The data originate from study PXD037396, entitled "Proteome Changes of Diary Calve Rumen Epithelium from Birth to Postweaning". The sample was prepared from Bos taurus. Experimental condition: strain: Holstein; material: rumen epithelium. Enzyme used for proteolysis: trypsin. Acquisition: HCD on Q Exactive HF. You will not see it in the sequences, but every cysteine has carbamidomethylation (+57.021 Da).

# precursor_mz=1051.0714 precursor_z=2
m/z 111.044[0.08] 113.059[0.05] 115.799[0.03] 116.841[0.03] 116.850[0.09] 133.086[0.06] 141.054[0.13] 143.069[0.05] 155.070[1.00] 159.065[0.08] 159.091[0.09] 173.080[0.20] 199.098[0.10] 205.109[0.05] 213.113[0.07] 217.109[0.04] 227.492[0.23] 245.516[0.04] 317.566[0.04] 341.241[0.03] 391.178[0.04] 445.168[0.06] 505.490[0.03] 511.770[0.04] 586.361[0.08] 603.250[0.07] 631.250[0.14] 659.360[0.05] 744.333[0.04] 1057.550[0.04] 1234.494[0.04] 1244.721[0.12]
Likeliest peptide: Q(-17.03)EFGWILPLLMGFPLTAGK (30%)
Precursor neutral mass: 2100.128 Da
Fragment annotation:
m/z 111.044[0.08][?] 113.059[0.05][?] 115.799[0.03][?] 116.841[0.03][?] 116.850[0.09][?] 133.086[0.06][?] 141.054[0.13][?] 143.069[0.05][?] 155.070[1.00][?] 159.065[0.08][?] 159.091[0.09][immonium W] 173.080[0.20][?] 199.098[0.10][?] 205.109[0.05][?] 213.113[0.07][?] 217.109[0.04][?] 227.492[0.23][?] 245.516[0.04][?] 317.566[0.04][?] 341.241[0.03][?] 391.178[0.04][?] 445.168[0.06][b4] 505.490[0.03][?] 511.770[0.04][?] 586.361[0.08][y6] 603.250[0.07][?] 631.250[0.14][b5] 659.360[0.05][?] 744.333[0.04][b6] 1057.550[0.04][?] 1234.494[0.04][?] 1244.721[0.12][y12]